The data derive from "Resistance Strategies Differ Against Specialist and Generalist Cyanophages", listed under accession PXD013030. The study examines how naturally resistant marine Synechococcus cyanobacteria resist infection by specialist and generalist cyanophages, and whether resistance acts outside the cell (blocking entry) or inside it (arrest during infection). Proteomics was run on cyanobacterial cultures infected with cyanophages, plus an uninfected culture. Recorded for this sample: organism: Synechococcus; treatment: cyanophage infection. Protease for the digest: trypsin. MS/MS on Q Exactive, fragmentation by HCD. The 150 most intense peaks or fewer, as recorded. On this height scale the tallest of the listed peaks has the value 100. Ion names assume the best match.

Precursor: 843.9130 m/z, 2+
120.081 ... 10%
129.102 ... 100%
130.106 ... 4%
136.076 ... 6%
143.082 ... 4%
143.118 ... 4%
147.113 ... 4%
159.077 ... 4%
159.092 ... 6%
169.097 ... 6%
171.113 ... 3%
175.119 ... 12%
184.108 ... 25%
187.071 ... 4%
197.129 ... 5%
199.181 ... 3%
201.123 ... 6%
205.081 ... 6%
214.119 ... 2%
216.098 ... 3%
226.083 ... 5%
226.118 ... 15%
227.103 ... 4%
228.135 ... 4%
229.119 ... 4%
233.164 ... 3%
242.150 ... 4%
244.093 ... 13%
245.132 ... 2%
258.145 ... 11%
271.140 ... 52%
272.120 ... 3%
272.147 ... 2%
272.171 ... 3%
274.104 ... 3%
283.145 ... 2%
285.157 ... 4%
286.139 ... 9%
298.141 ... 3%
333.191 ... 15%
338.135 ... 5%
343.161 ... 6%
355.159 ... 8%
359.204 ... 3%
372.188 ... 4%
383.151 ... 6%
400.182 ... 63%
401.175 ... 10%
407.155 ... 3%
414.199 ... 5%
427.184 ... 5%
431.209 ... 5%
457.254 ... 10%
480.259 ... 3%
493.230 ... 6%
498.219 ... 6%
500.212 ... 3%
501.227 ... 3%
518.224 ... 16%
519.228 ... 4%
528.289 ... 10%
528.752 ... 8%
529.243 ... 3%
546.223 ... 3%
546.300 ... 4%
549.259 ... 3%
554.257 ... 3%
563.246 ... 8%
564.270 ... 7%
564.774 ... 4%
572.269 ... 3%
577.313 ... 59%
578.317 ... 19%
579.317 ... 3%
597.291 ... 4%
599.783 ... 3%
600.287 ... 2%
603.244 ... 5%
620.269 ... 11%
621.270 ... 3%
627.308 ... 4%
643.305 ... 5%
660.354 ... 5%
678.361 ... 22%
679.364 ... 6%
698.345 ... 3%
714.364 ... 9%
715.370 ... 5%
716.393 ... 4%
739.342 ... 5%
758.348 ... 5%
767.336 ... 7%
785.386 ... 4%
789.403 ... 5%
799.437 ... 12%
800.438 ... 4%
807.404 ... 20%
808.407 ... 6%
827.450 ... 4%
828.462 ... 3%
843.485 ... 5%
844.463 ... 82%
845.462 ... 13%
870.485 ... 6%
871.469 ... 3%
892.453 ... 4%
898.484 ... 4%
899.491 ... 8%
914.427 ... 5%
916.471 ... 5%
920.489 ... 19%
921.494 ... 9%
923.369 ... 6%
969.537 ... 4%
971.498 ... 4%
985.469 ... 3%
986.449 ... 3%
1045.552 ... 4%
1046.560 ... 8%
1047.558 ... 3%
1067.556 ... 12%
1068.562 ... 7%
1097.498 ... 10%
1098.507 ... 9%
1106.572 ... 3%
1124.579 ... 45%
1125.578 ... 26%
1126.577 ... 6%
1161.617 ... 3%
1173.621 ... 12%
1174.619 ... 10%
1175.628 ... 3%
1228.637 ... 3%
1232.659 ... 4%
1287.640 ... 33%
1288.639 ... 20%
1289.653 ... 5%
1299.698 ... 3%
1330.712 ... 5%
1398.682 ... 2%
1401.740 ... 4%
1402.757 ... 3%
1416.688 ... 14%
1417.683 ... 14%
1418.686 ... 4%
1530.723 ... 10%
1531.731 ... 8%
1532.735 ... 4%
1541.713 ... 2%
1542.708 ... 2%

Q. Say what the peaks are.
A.
129.102,a(1)
400.182,b(3)
577.313,y(4)
271.140,b(2)
1124.579,y(9)
1287.640,y(10)
1125.578,y(9) M+1
678.361,y(5)
1288.639,y(10) M+1
807.404,y(6)
920.489,y(7)
578.317,y(4) M+1
333.191,y(2)
1416.688,y(11)
1417.683,y(11) M+1
244.093,int. NE
1067.556,y(8)
620.269,b(5)
120.081,imm(F)
1530.723,y(12)
921.494,y(7) M+1
1531.731,y(12) M+1
563.246,b(4)
767.336,b(6)
1068.562,y(8) M+1
1126.577,y(9) M+2
808.407,y(6) M+1
679.364,y(5) M+1
159.092,imm(W)
136.076,imm(Y)
660.354,y(5)-18
226.083,int. NE-18
431.209,int. PFW
1289.653,y(10) M+2
739.342,a(6)
603.244,b(5)-17
147.113,y(1)
130.106,a(1) M+1
372.188,a(3)
1532.735,y(12) M+2
1418.686,y(11) M+2
579.317,y(4) M+2
216.098,int. NE-28
621.270,b(5) M+1
407.155,int. NEY
480.259,y(3)
546.223,b(4)-17
1106.572,y(9)-18
1398.682,y(11)-18

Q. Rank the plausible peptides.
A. (cam)-VNEYGFIETPFWK
Probability: 90%
Also possible: none close

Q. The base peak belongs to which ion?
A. For m/z 129.102, the assignment is a(1): the first residue (V), charge 1+, minus CO.

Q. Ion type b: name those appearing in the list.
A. b2, b3, b4, b5 and b6.

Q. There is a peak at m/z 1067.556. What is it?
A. The annotation at m/z 1067.556 is y(8), which stands for the last 8 residues (FIETPFWK), charge 1+.

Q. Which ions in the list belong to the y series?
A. y1, y2, y3, y4, y5, y6, y7, y8, y9, y10, y11 and y12.